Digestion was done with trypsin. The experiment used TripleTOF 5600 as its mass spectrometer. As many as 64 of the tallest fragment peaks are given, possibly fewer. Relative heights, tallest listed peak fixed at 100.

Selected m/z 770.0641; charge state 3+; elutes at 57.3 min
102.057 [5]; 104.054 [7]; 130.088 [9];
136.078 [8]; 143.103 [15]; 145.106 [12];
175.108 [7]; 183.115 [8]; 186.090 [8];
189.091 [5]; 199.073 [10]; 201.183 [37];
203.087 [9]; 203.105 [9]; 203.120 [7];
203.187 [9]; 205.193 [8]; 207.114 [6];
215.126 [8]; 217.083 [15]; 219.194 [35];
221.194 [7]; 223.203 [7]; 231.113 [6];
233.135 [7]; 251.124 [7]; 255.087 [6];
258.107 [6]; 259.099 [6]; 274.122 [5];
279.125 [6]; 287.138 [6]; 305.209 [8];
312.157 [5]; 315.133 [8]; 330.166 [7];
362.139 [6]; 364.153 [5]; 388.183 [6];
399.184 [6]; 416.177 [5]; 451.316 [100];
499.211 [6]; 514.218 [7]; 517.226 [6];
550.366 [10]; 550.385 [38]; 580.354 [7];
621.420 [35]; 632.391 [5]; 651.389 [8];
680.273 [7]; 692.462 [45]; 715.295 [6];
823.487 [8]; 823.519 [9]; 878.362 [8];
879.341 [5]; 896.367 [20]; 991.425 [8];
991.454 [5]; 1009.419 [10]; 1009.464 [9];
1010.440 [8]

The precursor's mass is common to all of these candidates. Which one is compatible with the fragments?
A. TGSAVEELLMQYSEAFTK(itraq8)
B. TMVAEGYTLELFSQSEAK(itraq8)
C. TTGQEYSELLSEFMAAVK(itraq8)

Choice C (TTGQEYSELLSEFMAAVK(itraq8)).

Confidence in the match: 99%
Peak annotations: 451.316 = y_1, 550.385 = y_2, 621.420 = y_3, 692.462 = y_4, 823.487 = y_5, 203.105 = b_2, 388.183 = b_4, 517.226 = b_5, 896.367 = b_8, 1009.464 = b_9, 499.211 = b_5-H2O, 878.362 = b_8-H2O, 879.341 = b_8-NH3, 991.425 = b_9-H2O, 175.108 = a_2, 199.073 = internal SE-H2O, 217.083 = internal SE, 258.107 = internal QE, 274.122 = internal MAA, 312.157 = internal SEL-H2O, 330.166 = internal SEL, 364.153 = internal SEF, 416.177 = internal TGQE, 104.054 = imm M, 136.078 = imm Y